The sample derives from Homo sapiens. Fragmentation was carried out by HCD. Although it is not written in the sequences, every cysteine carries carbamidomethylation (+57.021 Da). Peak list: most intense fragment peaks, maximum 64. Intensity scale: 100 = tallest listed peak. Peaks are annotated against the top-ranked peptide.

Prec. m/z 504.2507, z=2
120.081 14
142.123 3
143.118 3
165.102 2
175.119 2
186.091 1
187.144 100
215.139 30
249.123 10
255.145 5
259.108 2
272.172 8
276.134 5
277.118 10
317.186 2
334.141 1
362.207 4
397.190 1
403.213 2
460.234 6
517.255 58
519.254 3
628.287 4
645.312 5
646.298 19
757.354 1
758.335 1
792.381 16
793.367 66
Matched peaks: {"175.119": "y1", "272.172": "y2", "403.213": "y3", "460.234": "y4", "517.255": "y5", "646.298": "y6", "793.367": "y7", "397.190": "y7²⁺", "215.139": "b2", "362.207": "b3", "255.145": "y2-NH3", "187.144": "a2", "249.123": "internal FQ(+0.98)-CO", "277.118": "internal FQ(+0.98)", "334.141": "internal FQ(+0.98)G", "120.081": "imm F"}
Suggested sequence: TIFQ(+0.98)GGMPR (secure)
PTMs: deamidation on Q4
Monoisotopic mass: 1006.4906 Da
Precursor error: -3.7 ppm
From protein: LLGL scribble cell polarity complex component 2 (LLGL2, Q6P1M3)
Position in protein: 298-306
Taxon: Homo sapiens
Neutral mass: 1006.487 Da
Stretches of unproven order: T1-I2